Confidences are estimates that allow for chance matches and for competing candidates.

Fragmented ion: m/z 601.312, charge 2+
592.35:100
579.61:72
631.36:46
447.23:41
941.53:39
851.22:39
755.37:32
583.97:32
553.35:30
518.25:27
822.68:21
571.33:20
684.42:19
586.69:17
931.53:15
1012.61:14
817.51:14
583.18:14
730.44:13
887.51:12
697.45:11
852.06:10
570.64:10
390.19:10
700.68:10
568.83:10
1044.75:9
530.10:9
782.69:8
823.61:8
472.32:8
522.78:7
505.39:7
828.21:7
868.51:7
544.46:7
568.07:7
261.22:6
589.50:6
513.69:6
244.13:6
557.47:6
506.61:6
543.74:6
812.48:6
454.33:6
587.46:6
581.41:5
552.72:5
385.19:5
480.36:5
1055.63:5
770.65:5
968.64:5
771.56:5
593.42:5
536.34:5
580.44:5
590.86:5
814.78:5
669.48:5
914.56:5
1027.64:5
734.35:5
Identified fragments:
  385.19 b(3)
  390.19 y(3)
  447.23 y(4)
  454.33 b(4)-H2O
  472.32 b(4)
  518.25 y(5)
  522.78 y(10)++
  553.35 b(5)-H2O
  571.33 b(5)
  592.35 parent-H2O++
  631.36 y(6)
  684.42 b(6)
  730.44 y(7)
  755.37 b(7)
  812.48 b(8)
  817.51 y(8)
  914.56 y(9)-NH3
  931.53 y(9)
  1044.75 y(10)
  1055.63 b(10)
Putative peptide: (+43.01)-NLNSVLAGNEK - 0.90
PTMs: carbamylation on the N-terminus | Elemental formula: C49H84N16O19 | Calculated mass: 1200.6099 Da | Share of listed intensity explained: 46% | Bonds covered: 9 of 10 | Protein match: Arginase (rocF, P39138) | Protein positions: 65-75 | Taxon: Bacillus subtilis | Observed mass: 1200.609 Da

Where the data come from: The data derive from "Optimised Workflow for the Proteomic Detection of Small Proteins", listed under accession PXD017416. The sample originates from Bacillus subtilis subsp. subtilis str. 168. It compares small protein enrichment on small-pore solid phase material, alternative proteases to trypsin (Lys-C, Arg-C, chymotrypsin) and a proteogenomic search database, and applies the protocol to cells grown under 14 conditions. Experimental condition: strain: 168 trp+; material: cells; extract: Lys-C digest; method: LTQ Orbitrap Elite, CID. The proteins had been digested by trypsin. Fragmentation by CID. Expect fragment mass errors of up to 0.5 m/z.